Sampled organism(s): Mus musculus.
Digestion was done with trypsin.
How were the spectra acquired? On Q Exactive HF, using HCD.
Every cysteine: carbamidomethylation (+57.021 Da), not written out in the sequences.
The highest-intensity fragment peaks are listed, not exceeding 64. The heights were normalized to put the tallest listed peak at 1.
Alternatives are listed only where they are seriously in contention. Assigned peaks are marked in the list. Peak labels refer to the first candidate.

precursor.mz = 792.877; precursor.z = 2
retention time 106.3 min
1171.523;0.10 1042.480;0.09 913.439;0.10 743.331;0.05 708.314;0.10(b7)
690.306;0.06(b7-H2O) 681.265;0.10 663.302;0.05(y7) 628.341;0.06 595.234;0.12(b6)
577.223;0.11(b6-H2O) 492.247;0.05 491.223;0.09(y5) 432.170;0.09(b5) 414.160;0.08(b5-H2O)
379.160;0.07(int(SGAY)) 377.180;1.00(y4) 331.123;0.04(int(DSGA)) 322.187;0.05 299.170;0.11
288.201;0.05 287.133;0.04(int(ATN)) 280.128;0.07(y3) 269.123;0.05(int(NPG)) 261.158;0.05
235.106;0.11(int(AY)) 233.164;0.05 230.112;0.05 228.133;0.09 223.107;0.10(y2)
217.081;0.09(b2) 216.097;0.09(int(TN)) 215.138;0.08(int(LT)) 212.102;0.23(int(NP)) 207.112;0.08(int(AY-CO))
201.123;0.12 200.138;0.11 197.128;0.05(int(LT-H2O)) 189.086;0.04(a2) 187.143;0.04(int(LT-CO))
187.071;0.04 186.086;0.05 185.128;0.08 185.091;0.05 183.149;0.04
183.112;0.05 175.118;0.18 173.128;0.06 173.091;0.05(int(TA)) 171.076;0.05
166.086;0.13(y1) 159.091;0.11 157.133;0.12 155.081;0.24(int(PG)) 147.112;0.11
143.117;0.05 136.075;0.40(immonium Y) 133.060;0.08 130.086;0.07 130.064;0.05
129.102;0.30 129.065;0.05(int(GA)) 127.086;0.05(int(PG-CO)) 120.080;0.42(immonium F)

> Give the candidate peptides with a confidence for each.
TDSGAYILTATNPGGF
How sure: almost certain, 99%

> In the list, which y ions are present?
y1, y2, y3, y4, y5 and y7.

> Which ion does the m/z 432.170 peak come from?
The identity of the m/z 432.170 peak is b5: the first 5 residues (TDSGA), charge 1+.

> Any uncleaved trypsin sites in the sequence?
No.